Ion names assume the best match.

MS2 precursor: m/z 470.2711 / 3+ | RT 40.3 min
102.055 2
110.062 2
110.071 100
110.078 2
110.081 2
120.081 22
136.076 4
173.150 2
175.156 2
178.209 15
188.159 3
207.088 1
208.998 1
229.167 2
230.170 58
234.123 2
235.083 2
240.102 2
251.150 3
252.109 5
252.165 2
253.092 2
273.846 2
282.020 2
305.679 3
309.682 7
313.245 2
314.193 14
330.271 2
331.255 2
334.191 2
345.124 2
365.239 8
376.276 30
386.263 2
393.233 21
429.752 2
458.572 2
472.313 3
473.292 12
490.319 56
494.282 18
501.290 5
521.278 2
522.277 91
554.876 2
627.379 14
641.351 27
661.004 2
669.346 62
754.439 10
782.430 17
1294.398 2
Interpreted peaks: y1 +K(tmt) (376.276), y2 +N (490.319), y3 +H (627.379), y3++ (314.193), b1 +(tmt)-Y (393.233), b2 +E (522.277), b3 +F (669.346), b4 +L (782.430), y2-NH3 (473.292), y3-NH3++ (305.679), a1 (365.239), a2 (494.282), a3 (641.351), a4 (754.439), int LH (251.150), int HN (252.109), imm E (102.055), imm H (110.071), imm F (120.081), imm Y (136.076), cleaved tag (230.170)
Proposed peptide: (tmt)-YEFLHNK(tmt), 99%
Modified residues: a TMT 6/10/11-plex tag on the N-terminus and a TMT 6/10/11-plex tag on K7 | Chemical formula: C61[13C]8H103N13[15N]2O16 | Monoisotopic mass: 1407.7916 Da | Intensity explained: 87% | Backbone bonds with an ion: 6 of 6 | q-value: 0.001 | Taxon: Mus musculus | Observed mass: 1407.791 Da | Order not fixed by the main ion series: none

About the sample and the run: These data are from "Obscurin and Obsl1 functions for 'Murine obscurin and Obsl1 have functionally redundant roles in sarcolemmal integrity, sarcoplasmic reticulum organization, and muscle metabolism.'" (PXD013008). Sample organism: Mus musculus. Whole muscle lysed, acto-myosin removed by precipitation, trypsin digest, isobaric TMT labelling, pooled and fractionated by high pH reverse phase; nano UPLC C18 on Orbitrap with HCD and EThcD fragmentation. Recorded for this sample: run type: fraction series; material: tibialis anterior muscle. Protease for the digest: trypsin. How were the spectra acquired? On LTQ Orbitrap Elite, using HCD.